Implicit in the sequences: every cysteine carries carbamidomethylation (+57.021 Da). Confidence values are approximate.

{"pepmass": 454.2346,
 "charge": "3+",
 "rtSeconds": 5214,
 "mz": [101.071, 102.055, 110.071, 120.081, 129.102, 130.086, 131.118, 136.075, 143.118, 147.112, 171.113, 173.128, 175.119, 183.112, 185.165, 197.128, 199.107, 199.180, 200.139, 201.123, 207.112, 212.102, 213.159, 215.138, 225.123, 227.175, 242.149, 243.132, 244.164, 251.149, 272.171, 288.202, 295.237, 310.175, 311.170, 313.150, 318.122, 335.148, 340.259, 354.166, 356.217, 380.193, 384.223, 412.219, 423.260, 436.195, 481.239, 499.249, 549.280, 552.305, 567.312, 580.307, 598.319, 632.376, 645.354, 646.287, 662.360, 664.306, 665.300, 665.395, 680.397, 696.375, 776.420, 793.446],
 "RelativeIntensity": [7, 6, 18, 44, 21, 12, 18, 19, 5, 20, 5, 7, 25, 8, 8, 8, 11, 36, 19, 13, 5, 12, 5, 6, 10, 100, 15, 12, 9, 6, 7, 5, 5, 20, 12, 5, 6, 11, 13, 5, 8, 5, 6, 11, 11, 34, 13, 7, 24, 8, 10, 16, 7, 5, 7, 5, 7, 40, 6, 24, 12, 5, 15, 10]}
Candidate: TPNVSVVDLTCR - secure, 99%
Error: +0.2 ppm; Bond coverage: 10 of 11; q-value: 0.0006; Precursor neutral mass: 1359.682 Da; Termini: one end was not made by the enzyme; Order taken from the database: T1-P2
Matched peaks:
y1	175.119
y2	335.148
y3	436.195
y4	549.280
y5	664.306
b2	199.107
b3	313.150
b4	412.219
b5	499.249
b6	598.319
y2-NH3	318.122
b5-H2O	481.239
b6-H2O	580.307
a2	171.113
a4	384.223
internal PNV	311.170

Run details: The sample material stems from Mus musculus. Cleaved with trypsin. The peptide ions were fragmented by HCD; the mass spectrometer was Q Exactive Plus.